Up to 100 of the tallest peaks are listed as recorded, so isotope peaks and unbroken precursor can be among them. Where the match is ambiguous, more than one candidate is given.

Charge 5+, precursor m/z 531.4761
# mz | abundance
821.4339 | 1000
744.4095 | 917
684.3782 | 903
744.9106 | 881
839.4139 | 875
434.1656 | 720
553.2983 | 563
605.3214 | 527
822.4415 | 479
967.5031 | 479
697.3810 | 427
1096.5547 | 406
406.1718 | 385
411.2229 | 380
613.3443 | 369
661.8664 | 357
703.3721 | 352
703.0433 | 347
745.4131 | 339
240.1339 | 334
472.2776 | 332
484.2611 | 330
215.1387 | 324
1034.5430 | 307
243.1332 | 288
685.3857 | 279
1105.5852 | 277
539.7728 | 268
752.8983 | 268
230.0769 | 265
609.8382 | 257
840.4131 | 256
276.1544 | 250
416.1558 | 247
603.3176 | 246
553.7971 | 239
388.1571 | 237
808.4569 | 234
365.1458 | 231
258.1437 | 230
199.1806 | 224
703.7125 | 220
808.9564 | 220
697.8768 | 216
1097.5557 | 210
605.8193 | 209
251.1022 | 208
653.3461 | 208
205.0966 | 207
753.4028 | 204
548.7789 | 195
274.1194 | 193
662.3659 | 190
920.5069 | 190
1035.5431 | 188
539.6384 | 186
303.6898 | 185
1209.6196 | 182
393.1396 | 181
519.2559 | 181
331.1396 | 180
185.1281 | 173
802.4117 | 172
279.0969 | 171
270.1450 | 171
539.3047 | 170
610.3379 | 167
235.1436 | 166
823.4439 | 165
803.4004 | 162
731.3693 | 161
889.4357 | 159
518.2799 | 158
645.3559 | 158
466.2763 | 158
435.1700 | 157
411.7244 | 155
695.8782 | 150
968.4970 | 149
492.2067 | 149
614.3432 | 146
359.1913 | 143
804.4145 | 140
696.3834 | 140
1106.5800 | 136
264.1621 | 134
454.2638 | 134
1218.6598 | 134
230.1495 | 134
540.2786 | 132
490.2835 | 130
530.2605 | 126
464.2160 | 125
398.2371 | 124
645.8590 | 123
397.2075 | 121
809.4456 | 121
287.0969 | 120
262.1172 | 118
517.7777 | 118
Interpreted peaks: 466.2763 y3 +YKR, 613.3443 y4 +F, 684.3782 y5 +A, 821.4339 y6 +H, 411.2229 y6 2+, 920.5069 y7 +V, 1034.5430 y8 +N, 517.7777 y8 2+, 1105.5852 y9 +A, 553.2983 y9 2+, 1218.6598 y10 +L, 609.8382 y10 2+, 645.3559 y11 2+ +A, 695.8782 y12 2+ +T, 744.4095 y13 2+ +P, 808.4569 y14 2+ +K, 539.3047 y14 3+, 703.0433 y19 3+, 434.1656 b5, 804.4145 y6-NH3, 416.1558 b5-H2O, 406.1718 a5, 230.0769 int GGD, 262.1172 int GFG, 270.1450 int PTA, 393.1396 int GGDY, 398.2371 int KPTA, 454.2638 int PTALA, 411.7244 y6 2+ 13C, 435.1700 b5 13C, 539.6384 y14 3+ 13C, 553.7971 y9 2+ 13C, 610.3379 y10 2+ 13C, 614.3432 y4 13C, 645.8590 y11 2+ 13C, 685.3857 y5 13C, 696.3834 y12 2+ 13C, 703.3721 y19 3+ 13C, 703.7125 y19 3+ 13C2, 744.9106 y13 2+ 13C, 745.4131 y13 2+ 13C2, 808.9564 y14 2+ 13C, 822.4415 y6 13C, 823.4439 y6 13C2, 1035.5431 y8 13C, 1106.5800 y9 13C
Top candidate: N[Deamidated]GFGGIGGDYVKPTALANVHAFYKR
Probability correct: 95%
Elemental formula: C122H181N33O34 | Share of listed intensity explained: 52% | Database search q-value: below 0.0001 | Measured neutral mass: 2652.344 Da | Order not shown by the fragments: N1-G5, G7-V11, Y23-R25

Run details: Sample source (organism): Streptococcus mutans serotype C. Conditions of this sample: material: cytoplasmic membrane; medium: Terleckyj defined medium; genotype: wild type. Proteins were subjected to digestion with trypsin. Mass spectrometer: Q Exactive HF.